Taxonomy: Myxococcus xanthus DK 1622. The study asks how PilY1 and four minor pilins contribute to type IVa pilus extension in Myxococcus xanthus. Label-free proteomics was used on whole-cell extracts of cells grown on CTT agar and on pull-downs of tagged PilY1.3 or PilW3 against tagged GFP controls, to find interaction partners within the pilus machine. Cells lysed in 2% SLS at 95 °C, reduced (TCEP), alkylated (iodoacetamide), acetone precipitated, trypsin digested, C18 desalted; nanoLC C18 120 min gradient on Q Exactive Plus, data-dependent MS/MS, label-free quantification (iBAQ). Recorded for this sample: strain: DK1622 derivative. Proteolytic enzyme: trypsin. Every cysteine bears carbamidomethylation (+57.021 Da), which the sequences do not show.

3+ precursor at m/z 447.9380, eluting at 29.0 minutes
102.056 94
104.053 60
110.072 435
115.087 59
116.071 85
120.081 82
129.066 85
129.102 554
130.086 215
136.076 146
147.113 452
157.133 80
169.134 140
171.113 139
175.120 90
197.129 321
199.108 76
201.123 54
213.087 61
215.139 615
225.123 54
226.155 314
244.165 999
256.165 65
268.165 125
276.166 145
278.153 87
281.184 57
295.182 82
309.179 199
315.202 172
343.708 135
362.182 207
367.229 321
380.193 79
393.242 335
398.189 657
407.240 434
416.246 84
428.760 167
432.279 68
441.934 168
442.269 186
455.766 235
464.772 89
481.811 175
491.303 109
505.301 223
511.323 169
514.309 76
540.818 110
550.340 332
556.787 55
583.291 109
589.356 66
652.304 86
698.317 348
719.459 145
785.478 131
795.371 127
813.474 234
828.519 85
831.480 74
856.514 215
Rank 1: EIHVRPVPVAPK (confidence 99%)
Modifications: none | Molecular formula: C62H104N18O15 | Theoretical neutral mass: 1340.7929 Da | Mass error: -0.5 ppm | Share of listed intensity explained: 67% | Backbone bonds with an ion: 8 of 11 | From protein: Aspartate--tRNA(Asp/Asn) ligase (aspS, Q1D3C3) | Protein positions: 594-605 | Residues whose order the peaks leave open: E1-I2, R5-V7
Marked peaks: 102.06 a1; 110.07 Imm-H; 129.10 y1-H2O; 130.09 y1-NH3; 147.11 y1; 169.13 int. PV-CO; 171.11 int. VA; 197.13 int. PV; 215.14 a2; 225.12 b2-H2O; 226.16 y2-H2O; 244.17 y2; 256.17 y5++; 268.17 int. PVA; 309.18 b5-H2O++; 315.20 y3; 362.18 b3-H2O; 367.23 y10+++; 380.19 b3; 407.24 b7-H2O++; 416.25 b7++; 432.28 y8++; 441.93 precursor-H2O+++; 442.27 precursor-H2O+++ isotope; 455.77 b8-H2O++; 464.77 b8++; 481.81 y9++; 505.30 b9-H2O++; 511.32 y5; 514.31 b9++; 540.82 b10-H2O++; 550.34 y10++; 813.47 b7-H2O; 831.48 b7